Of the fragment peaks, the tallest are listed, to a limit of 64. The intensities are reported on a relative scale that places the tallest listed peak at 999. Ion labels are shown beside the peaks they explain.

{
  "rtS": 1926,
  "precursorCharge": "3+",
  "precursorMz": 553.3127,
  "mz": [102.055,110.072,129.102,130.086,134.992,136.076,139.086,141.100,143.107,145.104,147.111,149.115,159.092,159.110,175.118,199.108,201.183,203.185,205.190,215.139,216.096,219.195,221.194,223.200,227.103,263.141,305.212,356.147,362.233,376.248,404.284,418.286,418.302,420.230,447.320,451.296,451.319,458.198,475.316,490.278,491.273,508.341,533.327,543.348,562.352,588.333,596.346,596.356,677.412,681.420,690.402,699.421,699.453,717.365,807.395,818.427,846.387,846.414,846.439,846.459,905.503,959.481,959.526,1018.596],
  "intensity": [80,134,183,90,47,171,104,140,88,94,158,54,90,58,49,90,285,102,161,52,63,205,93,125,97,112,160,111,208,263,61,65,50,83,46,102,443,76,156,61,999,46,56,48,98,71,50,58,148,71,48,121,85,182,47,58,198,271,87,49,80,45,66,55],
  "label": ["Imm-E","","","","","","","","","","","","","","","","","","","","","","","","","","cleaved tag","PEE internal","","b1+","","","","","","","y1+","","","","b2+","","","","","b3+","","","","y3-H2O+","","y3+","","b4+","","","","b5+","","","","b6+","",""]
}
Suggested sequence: [+304.2054]-ADPEELFTK[+304.2054]
How sure: 99%
Modifications: an iTRAQ 8-plex tag on the N-terminus and an iTRAQ 8-plex tag on K9 | Elemental formula: C61[13C]14H120N16[15N]2O23 | Explained intensity: 36% | Bond coverage: 7 of 8 | Measured neutral mass: 1656.916 Da

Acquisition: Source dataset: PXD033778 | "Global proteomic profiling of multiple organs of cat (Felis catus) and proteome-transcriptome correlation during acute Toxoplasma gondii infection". Organism(s): Felis catus. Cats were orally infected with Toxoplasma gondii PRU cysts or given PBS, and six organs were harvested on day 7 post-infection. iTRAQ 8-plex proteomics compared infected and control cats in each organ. Sample conditions: time: 7 days post-infection. The digestion used trypsin. Instrument for these spectra: TripleTOF 5600.